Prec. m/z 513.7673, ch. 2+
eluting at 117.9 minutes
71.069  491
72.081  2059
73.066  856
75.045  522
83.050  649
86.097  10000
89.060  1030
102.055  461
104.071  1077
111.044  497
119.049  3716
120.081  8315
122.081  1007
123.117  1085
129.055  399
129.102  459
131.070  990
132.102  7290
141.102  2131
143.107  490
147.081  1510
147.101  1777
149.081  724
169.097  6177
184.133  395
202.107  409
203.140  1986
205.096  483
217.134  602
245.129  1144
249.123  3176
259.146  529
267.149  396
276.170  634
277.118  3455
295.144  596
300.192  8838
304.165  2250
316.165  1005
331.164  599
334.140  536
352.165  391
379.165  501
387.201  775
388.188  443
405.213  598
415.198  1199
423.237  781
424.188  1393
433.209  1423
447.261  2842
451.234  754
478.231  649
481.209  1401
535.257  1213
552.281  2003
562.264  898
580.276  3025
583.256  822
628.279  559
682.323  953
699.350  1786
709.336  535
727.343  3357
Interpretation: FEFGVFPAI [99%]
Modifications: none | Chemical formula: C53H71N9O12 | Theoretical neutral mass: 1025.5222 Da | Backbone bonds with an ion: 7 of 8 | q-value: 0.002 | Taxon: Homo sapiens | Observed mass: 1025.520 Da | Residues whose order the peaks leave open: F1-E2
Ions assigned:
- 86.097: imm L/I
- 300.192: y3+
- 120.081: imm F
- 132.102: y1+
- 169.097: internal PA
- 277.118: b2+
- 727.343: b6+
- 249.123: a2+
- 580.276: b5+
- 447.261: y4+
- 304.165: internal FGV
- 141.102: internal PA-CO
- 72.081: imm V
- 552.281: a5+
- 203.140: y2+
- 699.350: a6+
- 433.209: internal EFGV
- 481.209: b4+
- 424.188: b3+
- 245.129: internal FP
- 316.165: internal FPA
- 562.264: b5-H2O+
- 451.234: internal FGVF
- 217.134: internal FP-CO
- 334.140: internal EFG
- 709.336: b6-H2O+
- 205.096: internal FG
- 102.055: imm E

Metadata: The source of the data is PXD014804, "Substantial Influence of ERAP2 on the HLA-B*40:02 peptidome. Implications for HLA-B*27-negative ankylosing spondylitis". The biological source of the sample is Homo sapiens. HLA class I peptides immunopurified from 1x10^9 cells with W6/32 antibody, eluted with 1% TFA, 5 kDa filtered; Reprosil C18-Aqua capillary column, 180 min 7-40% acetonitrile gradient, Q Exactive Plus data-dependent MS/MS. Conditions of this sample: strain: HMy2.C1R transfected with HLA-B*40:02; material: B lymphoblastoid cells; extract: HLA class I-bound peptides (W6/32 immunoaffinity, acid elution). Digestion protocol: none (no protease). Fragmentation: HCD.